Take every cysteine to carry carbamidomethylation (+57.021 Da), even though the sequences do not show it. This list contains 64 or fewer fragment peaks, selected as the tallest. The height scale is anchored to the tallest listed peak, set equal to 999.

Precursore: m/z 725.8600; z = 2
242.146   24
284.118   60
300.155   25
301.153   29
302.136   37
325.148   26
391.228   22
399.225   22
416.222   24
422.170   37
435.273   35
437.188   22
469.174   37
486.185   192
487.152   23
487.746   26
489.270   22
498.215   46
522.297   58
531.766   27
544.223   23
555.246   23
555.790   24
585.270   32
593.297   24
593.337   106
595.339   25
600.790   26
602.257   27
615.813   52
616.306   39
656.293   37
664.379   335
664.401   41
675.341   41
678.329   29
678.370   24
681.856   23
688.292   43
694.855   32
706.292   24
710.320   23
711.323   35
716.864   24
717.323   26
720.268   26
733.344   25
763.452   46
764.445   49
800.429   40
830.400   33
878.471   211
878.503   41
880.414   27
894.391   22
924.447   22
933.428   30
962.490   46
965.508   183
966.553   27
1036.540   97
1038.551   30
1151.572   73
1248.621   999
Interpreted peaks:
300.155  b3
302.136  int(SDV)
435.273  y3
486.185  int(PDASD)
522.297  y4
555.246  b6-H2O
593.337  y5
615.813  y12-H2O 2+
616.306  y12-NH3 2+
664.379  y6
675.341  y13 2+
688.292  b7
716.864  prec-H2O 2+
763.452  y7
878.471  y8
965.508  y9
1036.540  y10
1151.572  y11
1248.621  y12
Sequences that fit: {"TTPDASDVAASIFR": "99%"}
Formula: C62H99N17O23 | Monoisotopic mass: 1449.7100 Da | Precursor mass error: -3.1 ppm | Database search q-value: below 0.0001 | Source protein: Nuclear cap-binding protein subunit 1 (cbc1, O14253) | Location: 307-320 | Protein's organism: Schizosaccharomyces pombe | Residues whose order the peaks leave open: I12-R14

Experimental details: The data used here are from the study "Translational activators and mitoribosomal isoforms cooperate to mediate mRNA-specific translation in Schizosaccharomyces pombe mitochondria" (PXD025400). The specimen is from Schizosaccharomyces pombe 927. Recorded for this sample: material: mitochondria; extract: anti-cMyc immunoprecipitate. Digestion: trypsin. Instrument used: timsTOF Pro.